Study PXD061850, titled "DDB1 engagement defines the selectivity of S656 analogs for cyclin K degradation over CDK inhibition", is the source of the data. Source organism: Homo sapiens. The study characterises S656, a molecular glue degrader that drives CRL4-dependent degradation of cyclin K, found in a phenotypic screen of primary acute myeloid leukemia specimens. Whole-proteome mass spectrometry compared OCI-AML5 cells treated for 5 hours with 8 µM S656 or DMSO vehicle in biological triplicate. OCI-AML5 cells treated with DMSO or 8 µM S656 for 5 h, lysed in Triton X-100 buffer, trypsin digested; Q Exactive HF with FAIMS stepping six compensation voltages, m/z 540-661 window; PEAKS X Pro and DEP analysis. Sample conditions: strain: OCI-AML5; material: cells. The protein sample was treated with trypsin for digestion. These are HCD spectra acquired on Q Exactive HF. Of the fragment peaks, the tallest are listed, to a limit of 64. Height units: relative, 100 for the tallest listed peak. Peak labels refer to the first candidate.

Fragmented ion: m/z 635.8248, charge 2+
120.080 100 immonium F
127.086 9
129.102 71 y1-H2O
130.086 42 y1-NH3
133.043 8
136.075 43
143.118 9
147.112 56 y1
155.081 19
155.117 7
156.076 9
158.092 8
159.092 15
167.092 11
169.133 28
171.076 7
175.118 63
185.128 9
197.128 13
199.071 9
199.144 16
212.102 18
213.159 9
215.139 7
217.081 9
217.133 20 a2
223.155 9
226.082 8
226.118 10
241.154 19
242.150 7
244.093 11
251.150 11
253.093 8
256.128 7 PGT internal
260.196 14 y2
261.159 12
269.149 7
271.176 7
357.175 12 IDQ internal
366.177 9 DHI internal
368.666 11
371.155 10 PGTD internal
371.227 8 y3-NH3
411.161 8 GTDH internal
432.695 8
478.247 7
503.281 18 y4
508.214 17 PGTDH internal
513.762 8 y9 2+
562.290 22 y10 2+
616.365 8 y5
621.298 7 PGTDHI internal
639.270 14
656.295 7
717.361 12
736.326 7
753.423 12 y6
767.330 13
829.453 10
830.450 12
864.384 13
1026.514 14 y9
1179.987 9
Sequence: FPGTDHIDQLK, 99%
Modified residues: none | Precursor error: -0.2 ppm | Share of listed intensity explained: 45% | Measured neutral mass: 1269.635 Da